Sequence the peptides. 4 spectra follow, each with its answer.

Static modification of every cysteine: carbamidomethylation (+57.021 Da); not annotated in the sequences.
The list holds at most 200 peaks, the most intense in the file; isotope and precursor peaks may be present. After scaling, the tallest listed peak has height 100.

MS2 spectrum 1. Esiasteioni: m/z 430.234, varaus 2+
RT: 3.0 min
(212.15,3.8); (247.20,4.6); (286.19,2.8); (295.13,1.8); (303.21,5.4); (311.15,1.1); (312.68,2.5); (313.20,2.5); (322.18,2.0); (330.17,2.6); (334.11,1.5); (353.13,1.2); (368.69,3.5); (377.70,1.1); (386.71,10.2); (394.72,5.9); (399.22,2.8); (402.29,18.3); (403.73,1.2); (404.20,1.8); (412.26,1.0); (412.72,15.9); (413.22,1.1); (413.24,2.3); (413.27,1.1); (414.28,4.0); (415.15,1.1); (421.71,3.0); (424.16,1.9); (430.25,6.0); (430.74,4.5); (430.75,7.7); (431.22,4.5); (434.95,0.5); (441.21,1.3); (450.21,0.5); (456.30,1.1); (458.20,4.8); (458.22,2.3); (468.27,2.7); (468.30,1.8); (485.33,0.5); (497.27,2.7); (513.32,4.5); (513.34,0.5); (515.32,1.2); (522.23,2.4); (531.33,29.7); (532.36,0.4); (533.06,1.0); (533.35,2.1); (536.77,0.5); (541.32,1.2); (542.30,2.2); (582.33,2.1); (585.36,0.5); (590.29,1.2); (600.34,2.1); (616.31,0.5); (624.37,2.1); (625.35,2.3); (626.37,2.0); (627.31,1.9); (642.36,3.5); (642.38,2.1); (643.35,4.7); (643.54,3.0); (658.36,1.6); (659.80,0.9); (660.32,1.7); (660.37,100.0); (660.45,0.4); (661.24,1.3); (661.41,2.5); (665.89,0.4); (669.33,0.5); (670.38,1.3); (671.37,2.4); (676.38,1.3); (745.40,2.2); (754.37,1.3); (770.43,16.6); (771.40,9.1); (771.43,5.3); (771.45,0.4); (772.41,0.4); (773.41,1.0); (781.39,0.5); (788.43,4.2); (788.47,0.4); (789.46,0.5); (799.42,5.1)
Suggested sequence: AQEEVKR (99%)
Cleavages seen: 5 of 6 | Observed mass: 858.453 Da
Explained peaks: 286.19 = y2-NH3 | 303.21 = y2 | 322.18 = y5-NH3 2+ | 394.72 = y6 2+ | 402.29 = y3 | 458.20 = b4 | 513.32 = y4-H2O | 531.33 = y4 | 642.36 = y5-H2O | 643.35 = y5-NH3 | 660.37 = y5 | 770.43 = y6-H2O | 771.40 = y6-NH3 | 771.43 = y6-H2O 13C | 772.41 = y6-NH3 13C | 788.43 = y6

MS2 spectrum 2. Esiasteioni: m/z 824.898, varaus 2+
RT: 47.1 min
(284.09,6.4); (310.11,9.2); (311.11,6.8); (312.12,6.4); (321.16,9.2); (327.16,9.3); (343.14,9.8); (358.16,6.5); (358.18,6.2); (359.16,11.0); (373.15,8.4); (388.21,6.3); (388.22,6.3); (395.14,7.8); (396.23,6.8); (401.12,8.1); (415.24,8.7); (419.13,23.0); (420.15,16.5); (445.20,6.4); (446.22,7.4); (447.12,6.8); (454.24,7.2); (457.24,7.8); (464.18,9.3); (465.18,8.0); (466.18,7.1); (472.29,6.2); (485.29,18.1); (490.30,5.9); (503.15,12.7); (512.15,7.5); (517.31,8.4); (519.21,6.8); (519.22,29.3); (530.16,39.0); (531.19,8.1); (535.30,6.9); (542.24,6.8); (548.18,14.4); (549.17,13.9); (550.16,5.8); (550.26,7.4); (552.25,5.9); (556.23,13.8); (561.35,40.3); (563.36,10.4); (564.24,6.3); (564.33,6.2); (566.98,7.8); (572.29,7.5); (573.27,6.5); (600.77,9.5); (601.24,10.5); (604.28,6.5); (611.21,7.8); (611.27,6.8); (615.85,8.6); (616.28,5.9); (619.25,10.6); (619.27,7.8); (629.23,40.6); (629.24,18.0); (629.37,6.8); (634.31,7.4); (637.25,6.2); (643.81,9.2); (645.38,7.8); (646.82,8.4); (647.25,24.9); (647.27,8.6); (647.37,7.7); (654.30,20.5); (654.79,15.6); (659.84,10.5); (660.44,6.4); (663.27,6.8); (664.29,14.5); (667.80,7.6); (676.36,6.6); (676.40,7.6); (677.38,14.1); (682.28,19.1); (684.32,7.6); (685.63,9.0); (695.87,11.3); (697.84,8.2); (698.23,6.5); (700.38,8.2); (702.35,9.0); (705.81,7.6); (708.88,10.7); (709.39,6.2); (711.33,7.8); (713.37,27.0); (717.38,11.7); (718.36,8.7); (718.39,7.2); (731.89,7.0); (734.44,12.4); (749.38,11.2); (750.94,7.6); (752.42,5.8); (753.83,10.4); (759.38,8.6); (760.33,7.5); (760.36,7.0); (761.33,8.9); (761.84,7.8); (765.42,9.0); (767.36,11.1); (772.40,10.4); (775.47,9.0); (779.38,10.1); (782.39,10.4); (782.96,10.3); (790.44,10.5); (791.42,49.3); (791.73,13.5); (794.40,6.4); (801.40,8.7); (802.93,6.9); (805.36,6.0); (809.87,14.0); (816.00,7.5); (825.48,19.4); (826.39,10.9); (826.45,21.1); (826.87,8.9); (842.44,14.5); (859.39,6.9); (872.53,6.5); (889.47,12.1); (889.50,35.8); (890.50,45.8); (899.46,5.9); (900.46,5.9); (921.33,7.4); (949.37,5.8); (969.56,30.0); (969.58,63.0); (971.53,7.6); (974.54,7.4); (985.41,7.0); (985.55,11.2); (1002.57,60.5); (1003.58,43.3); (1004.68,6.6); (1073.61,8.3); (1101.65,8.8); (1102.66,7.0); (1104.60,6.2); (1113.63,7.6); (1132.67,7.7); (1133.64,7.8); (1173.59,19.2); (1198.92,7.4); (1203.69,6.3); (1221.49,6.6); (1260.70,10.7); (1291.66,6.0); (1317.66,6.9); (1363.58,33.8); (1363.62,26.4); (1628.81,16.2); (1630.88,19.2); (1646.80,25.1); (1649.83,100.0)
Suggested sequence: ECEEVIVNDPFLGK (90%)
Cleavages seen: 6 of 13 | From protein: Eukaryotic translation initiation factor 3 subunit E (TIF3E1, Q9C5Z3) | Position in protein: 312-325 | Observed mass: 1647.781 Da
Explained peaks: 401.12 = b3-H2O | 419.13 = b3 | 530.16 = b4-H2O | 561.35 = y5 | 615.85 = y11 2+ | 619.25 = a5 | 629.23 = b5-H2O | 647.25 = b5 | 760.33 = b6 | 772.40 = y7-H2O | 859.39 = b7 | 889.50 = y8 | 985.55 = y9-NH3 | 1002.57 = y9 | 1003.58 = y9 13C | 1101.65 = y10

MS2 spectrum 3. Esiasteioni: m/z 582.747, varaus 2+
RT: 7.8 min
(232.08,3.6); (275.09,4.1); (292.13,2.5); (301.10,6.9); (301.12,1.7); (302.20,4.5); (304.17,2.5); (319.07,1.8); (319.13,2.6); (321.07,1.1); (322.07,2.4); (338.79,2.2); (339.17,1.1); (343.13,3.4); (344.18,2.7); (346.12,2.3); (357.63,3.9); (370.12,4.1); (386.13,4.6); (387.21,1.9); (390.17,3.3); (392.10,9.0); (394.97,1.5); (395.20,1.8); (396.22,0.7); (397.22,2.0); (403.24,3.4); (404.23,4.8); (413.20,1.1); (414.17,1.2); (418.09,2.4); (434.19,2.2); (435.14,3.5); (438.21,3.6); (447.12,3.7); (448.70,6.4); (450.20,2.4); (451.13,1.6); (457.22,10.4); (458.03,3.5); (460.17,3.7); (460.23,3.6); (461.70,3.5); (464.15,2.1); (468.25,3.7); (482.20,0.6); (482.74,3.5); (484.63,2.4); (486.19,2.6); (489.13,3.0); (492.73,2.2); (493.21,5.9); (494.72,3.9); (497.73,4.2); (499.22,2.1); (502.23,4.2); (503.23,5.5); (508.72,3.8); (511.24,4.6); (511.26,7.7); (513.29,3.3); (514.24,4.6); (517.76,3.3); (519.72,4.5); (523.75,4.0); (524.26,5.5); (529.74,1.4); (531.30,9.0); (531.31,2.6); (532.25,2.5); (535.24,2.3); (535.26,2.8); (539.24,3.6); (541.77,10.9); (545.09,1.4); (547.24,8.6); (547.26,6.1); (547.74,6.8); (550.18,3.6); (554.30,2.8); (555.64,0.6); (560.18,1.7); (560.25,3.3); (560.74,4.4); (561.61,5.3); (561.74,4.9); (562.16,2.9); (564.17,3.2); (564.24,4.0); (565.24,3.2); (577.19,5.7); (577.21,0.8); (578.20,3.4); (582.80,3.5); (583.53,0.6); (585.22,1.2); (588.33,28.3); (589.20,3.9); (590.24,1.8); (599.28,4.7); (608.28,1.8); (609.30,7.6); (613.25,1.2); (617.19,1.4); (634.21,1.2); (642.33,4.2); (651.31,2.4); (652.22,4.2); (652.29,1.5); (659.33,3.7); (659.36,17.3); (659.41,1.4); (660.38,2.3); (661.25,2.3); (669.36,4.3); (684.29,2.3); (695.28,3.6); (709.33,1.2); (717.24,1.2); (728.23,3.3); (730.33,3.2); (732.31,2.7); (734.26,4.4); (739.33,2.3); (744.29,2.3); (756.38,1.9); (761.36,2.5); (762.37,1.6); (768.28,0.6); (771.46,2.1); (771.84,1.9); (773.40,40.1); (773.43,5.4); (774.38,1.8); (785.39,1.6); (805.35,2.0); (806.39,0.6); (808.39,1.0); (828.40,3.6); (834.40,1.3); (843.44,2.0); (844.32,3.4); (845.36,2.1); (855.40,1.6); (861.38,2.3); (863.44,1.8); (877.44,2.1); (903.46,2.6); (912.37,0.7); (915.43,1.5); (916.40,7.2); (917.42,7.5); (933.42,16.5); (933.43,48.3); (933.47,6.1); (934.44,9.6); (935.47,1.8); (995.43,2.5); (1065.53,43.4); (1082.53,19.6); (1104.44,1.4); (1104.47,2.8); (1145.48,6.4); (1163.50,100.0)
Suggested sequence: ACCNAGQVER (90%)
Cleavages seen: 7 of 9 | Observed mass: 1163.479 Da
Explained peaks: 232.08 = b2 | 304.17 = y2 | 392.10 = b3 | 489.13 = b4-NH3 | 513.29 = y4-H2O | 531.30 = y4 | 547.24 = y9 2+ | 547.74 = y9 2+ 13C | 577.19 = b5 | 578.20 = b5 13C | 617.19 = b6-NH3 | 634.21 = b6 | 642.33 = y6-NH3 | 659.36 = y6 | 756.38 = y7-NH3 | 773.40 = y7 | 844.32 = b8-NH3 | 916.40 = y8-NH3 | 933.42 = y8

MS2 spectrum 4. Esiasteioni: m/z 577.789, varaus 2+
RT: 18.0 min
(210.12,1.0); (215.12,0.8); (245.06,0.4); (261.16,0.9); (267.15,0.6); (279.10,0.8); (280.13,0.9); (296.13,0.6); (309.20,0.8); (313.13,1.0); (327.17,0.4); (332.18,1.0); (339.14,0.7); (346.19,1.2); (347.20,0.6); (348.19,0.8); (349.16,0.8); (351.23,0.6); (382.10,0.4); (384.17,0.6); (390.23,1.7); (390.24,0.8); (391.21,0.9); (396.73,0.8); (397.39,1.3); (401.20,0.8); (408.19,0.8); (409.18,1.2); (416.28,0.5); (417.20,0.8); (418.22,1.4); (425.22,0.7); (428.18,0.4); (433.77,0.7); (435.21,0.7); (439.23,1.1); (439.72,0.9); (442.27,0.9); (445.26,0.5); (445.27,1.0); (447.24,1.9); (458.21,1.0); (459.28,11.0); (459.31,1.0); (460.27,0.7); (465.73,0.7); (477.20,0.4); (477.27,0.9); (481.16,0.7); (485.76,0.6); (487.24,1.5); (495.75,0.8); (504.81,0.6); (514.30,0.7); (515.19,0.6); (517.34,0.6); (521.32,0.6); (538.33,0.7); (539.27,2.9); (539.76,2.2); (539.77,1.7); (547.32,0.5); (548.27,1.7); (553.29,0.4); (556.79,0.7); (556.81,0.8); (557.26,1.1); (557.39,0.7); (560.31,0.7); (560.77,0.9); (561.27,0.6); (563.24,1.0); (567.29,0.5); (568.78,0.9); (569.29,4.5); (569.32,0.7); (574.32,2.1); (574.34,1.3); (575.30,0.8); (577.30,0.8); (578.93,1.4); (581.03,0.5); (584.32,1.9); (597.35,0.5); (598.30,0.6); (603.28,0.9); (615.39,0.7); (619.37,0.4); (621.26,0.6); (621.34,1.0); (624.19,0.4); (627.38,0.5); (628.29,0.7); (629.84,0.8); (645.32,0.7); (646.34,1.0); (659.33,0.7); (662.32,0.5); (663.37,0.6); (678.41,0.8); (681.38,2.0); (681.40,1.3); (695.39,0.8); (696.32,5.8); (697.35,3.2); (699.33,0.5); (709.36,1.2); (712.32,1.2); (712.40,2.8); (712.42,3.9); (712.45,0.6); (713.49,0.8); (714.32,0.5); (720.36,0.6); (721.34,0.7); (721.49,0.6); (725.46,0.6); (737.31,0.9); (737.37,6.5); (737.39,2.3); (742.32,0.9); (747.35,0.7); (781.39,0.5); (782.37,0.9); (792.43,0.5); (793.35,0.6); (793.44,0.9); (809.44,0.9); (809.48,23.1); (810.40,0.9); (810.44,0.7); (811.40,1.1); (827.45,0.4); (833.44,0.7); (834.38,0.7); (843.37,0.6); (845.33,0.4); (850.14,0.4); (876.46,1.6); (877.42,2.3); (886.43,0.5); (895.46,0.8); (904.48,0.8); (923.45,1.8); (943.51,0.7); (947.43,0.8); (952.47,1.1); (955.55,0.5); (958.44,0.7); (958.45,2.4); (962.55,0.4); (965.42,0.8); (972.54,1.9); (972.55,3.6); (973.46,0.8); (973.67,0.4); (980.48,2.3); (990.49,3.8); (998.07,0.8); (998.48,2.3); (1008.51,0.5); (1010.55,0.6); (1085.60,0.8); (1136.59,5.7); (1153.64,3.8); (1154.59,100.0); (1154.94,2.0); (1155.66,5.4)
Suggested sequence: FNRYDLNGR (95%)
Cleavages seen: 6 of 8 | Observed mass: 1153.563 Da
Explained peaks: 215.12 = y2-NH3 | 346.19 = y3 | 390.23 = a3 | 401.20 = b3-NH3 | 418.22 = b3 | 447.24 = y7 2+ | 459.28 = y4 | 495.75 = y8-NH3 2+ | 568.78 = precursor-H2O 2+ | 569.29 = precursor-NH3 2+ | 696.32 = b5 | 737.37 = y6 | 895.46 = a7 | 923.45 = b7 | 952.47 = a8 | 980.48 = b8 | 990.49 = y8-NH3 | 1154.59 = precursor

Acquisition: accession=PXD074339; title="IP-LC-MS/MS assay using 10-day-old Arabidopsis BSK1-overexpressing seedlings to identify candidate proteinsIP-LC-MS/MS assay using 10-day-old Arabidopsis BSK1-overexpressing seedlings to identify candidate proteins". Sample organism: Arabidopsis thaliana. Conditions of this sample: material: seedlings; time: 10 days; extract: anti-GFP immunoprecipitation. Digestion was done with trypsin. Acquired on timsTOF Pro with CID.